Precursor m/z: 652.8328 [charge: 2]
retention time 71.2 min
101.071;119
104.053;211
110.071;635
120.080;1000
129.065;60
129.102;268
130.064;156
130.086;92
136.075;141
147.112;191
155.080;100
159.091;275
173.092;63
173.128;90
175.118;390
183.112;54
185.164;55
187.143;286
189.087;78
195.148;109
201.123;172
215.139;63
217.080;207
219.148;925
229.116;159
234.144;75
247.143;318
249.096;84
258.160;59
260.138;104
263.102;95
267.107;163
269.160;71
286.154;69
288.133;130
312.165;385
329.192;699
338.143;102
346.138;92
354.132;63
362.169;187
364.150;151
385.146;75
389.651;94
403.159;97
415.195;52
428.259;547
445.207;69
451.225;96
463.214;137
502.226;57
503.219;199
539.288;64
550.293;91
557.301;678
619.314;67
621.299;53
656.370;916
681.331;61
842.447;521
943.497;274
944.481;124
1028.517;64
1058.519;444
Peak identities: 120.080 is Imm-F, 155.080 is int(PG), 159.091 is Imm-W, 175.118 is y1, 189.087 is int(DT-28), 201.123 is int(VE-28), 217.080 is int(DT), 219.148 is a2, 229.116 is int(VE), 247.143 is b2, 258.160 is int(WV-28), 260.138 is int(TW-28), 263.102 is int(FD), 286.154 is int(WV), 288.133 is int(TW), 312.165 is y3-17, 329.192 is y3, 346.138 is int(FDT-18), 362.169 is b3, 364.150 is int(FDT), 385.146 is int(DTW-18), 403.159 is int(DTW), 415.195 is int(WVE), 428.259 is y4, 445.207 is b4-18, 463.214 is b4, 502.226 is int(DTWV), 539.288 is y5-18, 557.301 is y5, 656.370 is y6, 842.447 is y7, 943.497 is y8, 1058.519 is y9
Likeliest peptide: VFDTWVEVPGR
Certainty: near certain, 99%
Chemical formula: C61H89N15O17; Matched intensity: 70%; Backbone bonds with an ion: 8 of 10; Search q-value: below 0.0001; Organism: Nitrospira moscoviensis; Precursor neutral mass: 1303.651 Da; Order taken from the database: V1-F2, P9-G10

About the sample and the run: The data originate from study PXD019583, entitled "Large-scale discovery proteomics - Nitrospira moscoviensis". The biological source of the sample is Nitrospira moscoviensis. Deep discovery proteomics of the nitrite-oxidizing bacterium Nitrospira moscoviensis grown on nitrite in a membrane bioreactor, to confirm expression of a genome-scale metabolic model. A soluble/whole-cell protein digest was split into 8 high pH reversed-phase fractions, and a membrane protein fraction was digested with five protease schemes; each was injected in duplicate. Experimental condition: run type: fraction series; strain: M-1; genome: NZ_CP011801.1; material: cells; medium: NOB mineral salts medium with nitrite; setting: membrane bioreactor, steady state; extract: soluble protein fraction, high pH reversed-phase fractionated; fraction: high pH fraction 6. The proteins were cleaved with trypsin. Run on Q Exactive.